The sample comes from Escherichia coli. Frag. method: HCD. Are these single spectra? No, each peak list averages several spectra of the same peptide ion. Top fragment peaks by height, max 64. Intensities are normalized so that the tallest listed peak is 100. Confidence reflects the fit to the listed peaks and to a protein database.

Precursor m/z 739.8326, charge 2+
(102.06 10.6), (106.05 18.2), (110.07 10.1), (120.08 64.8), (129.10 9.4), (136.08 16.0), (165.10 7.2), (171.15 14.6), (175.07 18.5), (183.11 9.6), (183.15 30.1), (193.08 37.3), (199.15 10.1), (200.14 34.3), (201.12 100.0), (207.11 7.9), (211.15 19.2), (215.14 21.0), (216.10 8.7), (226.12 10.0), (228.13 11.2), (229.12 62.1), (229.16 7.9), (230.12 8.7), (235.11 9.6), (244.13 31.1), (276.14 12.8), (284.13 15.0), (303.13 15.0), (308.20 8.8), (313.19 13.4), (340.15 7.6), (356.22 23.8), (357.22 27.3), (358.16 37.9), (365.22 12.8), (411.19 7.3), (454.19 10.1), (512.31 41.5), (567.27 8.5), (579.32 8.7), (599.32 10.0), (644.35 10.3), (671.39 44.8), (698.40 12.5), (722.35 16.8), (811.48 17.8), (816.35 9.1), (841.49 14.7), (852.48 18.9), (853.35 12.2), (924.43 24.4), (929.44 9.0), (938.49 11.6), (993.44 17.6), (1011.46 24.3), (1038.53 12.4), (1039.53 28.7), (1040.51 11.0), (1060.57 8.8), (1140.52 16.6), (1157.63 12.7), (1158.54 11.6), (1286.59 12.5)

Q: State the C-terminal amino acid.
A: Serine, symbol S.

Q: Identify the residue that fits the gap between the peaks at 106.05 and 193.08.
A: The gap equals 87.03 and corresponds to serine (S), which has a residue mass of 87.03.

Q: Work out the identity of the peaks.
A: 102.06 imm(E); 106.05 y1; 110.07 imm(H); 120.08 imm(F); 175.07 y2-H2O; 193.08 y2; 201.12 a2; 207.11 internal SF-CO; 216.10 internal QS; 228.13 internal LGG; 229.12 b2; 235.11 internal SF; 276.14 internal FQ; 303.13 y3-H2O; 340.15 b3-H2O; 356.22 internal LEL; 358.16 b3; 722.35 b7; 924.43 b9; 993.44 b10-H2O; 1011.46 b10; 1140.52 b11-H2O; 1286.59 b12

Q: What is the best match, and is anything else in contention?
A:
- DLELGGHMASFQSS (prob. 99%)

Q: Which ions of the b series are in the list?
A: b2, b3, b7, b9, b10 and b12.

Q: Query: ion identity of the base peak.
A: Ion: a2. m/z: 201.12. Corresponds to the first 2 residues (DL), charge 1+, minus CO.